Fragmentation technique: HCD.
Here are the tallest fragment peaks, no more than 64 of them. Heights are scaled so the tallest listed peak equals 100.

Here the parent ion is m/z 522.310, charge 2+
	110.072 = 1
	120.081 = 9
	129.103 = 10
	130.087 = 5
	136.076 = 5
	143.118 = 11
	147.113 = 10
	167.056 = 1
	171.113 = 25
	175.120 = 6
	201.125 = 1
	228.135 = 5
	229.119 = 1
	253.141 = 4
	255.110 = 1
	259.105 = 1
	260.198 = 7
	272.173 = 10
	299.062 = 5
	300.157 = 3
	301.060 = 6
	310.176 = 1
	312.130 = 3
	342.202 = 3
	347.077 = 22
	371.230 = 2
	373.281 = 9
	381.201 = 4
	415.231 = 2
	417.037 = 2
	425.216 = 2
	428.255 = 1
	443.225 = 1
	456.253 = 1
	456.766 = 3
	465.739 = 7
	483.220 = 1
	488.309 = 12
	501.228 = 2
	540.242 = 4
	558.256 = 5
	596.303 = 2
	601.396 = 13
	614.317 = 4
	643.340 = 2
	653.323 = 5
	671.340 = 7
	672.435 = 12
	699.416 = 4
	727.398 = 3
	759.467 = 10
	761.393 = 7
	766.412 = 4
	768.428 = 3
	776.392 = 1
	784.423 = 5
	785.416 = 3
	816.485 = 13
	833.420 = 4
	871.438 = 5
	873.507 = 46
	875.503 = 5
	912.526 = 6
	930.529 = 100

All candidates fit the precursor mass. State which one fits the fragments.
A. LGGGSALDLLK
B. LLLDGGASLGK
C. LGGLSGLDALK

Result: A, LGGGSALDLLK.

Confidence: confident, 99%
Identified fragments: y(1)-18 = 129.103, y(1)-17 = 130.087, a(2) = 143.118, y(1) = 147.113, b(2) = 171.113, int LD-28 = 201.125, b(3) = 228.135, int LD = 229.119, int GGGS = 259.105, y(2) = 260.198, int ALD = 300.157, int LDL = 342.202, y(7)-18^2+ = 371.230, y(3) = 373.281, a(6) = 415.231, b(6)-18 = 425.216, y(9)-18^2+ = 428.255, b(6) = 443.225, y(10)-18^2+ = 456.766, y(4) = 488.309, y(5) = 601.396, a(8) = 643.340, b(8)-18 = 653.323, b(8) = 671.340, y(6) = 672.435, y(7) = 759.467, b(9)-18 = 766.412, b(9) = 784.423, y(8) = 816.485, y(9) = 873.507, y(10)-18 = 912.526, y(10) = 930.529